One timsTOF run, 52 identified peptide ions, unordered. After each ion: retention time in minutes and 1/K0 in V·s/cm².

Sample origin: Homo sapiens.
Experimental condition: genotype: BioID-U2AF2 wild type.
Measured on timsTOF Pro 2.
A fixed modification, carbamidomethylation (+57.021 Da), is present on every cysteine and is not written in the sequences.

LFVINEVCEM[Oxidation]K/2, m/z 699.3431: 64.6 min, 1/K0 1.006
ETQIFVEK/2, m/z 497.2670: 43.7 min, 1/K0 0.865
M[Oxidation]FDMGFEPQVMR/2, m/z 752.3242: 75.0 min, 1/K0 1.027
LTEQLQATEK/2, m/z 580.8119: 34.5 min, 1/K0 0.944
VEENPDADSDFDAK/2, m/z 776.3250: 39.9 min, 1/K0 1.046
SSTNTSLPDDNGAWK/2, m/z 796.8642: 49.3 min, 1/K0 1.041
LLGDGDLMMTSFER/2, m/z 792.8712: 82.3 min, 1/K0 1.044
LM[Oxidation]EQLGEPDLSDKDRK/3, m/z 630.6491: 40.7 min, 1/K0 0.885
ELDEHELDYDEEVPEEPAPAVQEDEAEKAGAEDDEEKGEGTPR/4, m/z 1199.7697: 62.1 min, 1/K0 1.106
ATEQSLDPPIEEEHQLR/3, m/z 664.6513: 53.5 min, 1/K0 0.899
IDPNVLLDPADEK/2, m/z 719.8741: 71.1 min, 1/K0 1.033
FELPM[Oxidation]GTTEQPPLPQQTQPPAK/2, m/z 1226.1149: 68.9 min, 1/K0 1.306
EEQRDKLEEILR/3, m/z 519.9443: 49.3 min, 1/K0 0.820
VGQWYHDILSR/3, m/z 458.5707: 61.2 min, 1/K0 0.778
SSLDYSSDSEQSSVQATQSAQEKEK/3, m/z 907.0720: 40.1 min, 1/K0 1.112
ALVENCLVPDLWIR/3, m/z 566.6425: 93.4 min, 1/K0 0.868
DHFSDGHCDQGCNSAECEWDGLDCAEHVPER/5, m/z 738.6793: 57.6 min, 1/K0 1.000
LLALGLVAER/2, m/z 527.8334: 73.7 min, 1/K0 0.905
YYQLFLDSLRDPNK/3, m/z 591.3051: 74.1 min, 1/K0 0.885
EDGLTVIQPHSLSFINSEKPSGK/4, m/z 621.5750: 69.4 min, 1/K0 0.944
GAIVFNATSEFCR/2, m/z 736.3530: 67.8 min, 1/K0 1.005
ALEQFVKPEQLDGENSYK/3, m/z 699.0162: 61.0 min, 1/K0 0.930
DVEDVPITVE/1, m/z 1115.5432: 72.8 min, 1/K0 1.421
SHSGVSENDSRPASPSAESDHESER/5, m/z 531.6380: 14.2 min, 1/K0 0.855
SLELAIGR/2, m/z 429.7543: 56.8 min, 1/K0 0.809
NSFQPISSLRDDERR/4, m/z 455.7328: 45.4 min, 1/K0 0.785
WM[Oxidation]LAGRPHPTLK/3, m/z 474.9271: 41.3 min, 1/K0 0.838
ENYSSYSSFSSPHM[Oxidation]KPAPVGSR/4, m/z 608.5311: 42.1 min, 1/K0 0.918
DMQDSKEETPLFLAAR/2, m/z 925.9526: 65.9 min, 1/K0 1.161
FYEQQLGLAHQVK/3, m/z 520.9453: 52.2 min, 1/K0 0.874
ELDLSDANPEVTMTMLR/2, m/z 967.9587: 87.2 min, 1/K0 1.155
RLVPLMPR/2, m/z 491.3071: 50.5 min, 1/K0 0.880
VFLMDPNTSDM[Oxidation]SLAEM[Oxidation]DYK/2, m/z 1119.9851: 73.8 min, 1/K0 1.243
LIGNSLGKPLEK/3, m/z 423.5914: 44.9 min, 1/K0 0.808
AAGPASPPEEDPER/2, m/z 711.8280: 33.4 min, 1/K0 0.989
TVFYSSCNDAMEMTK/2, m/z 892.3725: 59.0 min, 1/K0 1.104
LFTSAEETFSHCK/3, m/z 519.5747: 50.2 min, 1/K0 0.858
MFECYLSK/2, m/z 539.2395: 56.9 min, 1/K0 0.892
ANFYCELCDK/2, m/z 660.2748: 55.3 min, 1/K0 0.979
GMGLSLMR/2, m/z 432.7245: 58.9 min, 1/K0 0.819
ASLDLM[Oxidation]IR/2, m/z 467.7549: 57.2 min, 1/K0 0.855
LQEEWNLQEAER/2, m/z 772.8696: 58.5 min, 1/K0 1.040
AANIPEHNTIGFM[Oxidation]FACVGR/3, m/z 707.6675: 67.5 min, 1/K0 1.001
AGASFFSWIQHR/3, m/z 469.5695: 74.8 min, 1/K0 0.758
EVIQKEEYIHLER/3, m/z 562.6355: 47.3 min, 1/K0 0.892
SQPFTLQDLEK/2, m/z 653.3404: 67.0 min, 1/K0 0.967
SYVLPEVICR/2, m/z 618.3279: 67.8 min, 1/K0 0.936
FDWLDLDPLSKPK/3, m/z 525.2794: 89.7 min, 1/K0 0.855
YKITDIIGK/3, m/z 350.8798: 57.6 min, 1/K0 0.731
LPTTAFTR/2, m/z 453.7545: 46.8 min, 1/K0 0.826
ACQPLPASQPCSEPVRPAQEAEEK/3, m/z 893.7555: 45.8 min, 1/K0 1.005
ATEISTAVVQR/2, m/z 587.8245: 43.0 min, 1/K0 0.942